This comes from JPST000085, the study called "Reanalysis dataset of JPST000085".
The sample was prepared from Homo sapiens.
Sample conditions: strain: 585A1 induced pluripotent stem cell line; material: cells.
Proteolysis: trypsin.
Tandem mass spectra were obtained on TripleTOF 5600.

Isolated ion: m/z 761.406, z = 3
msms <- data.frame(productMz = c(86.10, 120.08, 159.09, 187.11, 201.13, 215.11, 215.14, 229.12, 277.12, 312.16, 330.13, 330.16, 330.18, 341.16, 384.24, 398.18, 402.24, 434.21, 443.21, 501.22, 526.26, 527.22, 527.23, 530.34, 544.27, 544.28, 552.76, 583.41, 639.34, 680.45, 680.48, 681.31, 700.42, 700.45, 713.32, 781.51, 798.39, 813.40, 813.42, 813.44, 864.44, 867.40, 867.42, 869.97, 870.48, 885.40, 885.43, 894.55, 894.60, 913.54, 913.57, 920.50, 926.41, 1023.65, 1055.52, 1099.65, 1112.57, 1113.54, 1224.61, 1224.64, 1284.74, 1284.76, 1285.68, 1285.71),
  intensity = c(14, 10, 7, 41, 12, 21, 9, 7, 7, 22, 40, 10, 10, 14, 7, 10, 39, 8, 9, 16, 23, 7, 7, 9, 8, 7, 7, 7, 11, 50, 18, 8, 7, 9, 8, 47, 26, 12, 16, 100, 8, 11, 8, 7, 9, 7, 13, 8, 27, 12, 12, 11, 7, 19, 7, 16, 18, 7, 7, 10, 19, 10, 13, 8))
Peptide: DVDLTLPGWGEWGGVGLKPSAK (0.90)
Formula: C105H160N26O31
Share of listed intensity explained: 41%
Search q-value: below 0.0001
Explained peaks:
imm. L/I	86.10
imm. W	159.09
a2	187.11
y2-NH3	201.13
b2	215.11
b3	330.13
internal-PGW	341.16
internal-PGWG	398.18
y4	402.24
b4	443.21
b5-H2O	526.26
y5	530.34
b5	544.27
b6-H2O	639.34
y7	700.42
y8-H2O	781.51
y16²⁺	813.42
y17²⁺	869.97
y17²⁺ 13C	870.48
y10	913.54
y18²⁺	920.50
y11	1099.65
y13	1285.68